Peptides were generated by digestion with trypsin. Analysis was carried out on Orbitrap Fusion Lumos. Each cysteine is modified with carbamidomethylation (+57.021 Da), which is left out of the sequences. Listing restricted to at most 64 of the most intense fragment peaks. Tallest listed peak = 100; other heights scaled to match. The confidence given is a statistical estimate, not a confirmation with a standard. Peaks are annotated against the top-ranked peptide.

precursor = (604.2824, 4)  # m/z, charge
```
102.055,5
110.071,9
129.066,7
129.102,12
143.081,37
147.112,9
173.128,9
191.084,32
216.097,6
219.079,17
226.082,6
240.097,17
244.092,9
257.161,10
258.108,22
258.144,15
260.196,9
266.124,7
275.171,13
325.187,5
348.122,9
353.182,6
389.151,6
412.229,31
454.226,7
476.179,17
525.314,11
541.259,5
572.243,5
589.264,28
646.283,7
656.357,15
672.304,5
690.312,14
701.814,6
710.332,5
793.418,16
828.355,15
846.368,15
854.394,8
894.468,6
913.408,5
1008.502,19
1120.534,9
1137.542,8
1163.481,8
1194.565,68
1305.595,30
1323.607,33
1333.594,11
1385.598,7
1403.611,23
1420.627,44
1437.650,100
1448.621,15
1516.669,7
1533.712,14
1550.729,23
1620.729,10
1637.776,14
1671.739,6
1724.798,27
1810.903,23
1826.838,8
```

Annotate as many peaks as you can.
147.112  y1 +K
275.171  y2 +Q
412.229  y3 +H
525.314  y4 +I
656.357  y5 +M
793.418  y6 +H
894.468  y7 +T
1008.502  y8 +N
1137.542  y9 +E
1194.565  y10 +G
1323.607  y11 +E
1437.650  y12 +N
1550.729  y13 +L
1637.776  y14 +S
1724.798  y15 +S
219.079  b2 +SM
348.122  b3 +E
476.179  b4 +Q
589.264  b5 +L
690.312  b6 +T
129.102  y1-H2O
257.161  y2-H2O
258.144  y2-NH3
1305.595  y11-H2O
1420.627  y12-NH3
1533.712  y13-NH3
1620.729  y14-NH3
854.394  y15-NH3(2+)
572.243  b5-NH3
672.304  b6-H2O
846.368  b8-H2O
191.084  a2
216.097  internal NT
226.082  internal NE-H2O
240.097  internal EQ-H2O
244.092  internal NE
258.108  internal EQ
266.124  internal HQ
102.055  imm E
110.071  imm H

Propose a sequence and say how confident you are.
SMEQLTSSLNEGENTHMIHQK
Match probability: 0.99

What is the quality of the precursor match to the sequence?
The m/z calculates to 604.2823, so the error is +0.1 ppm.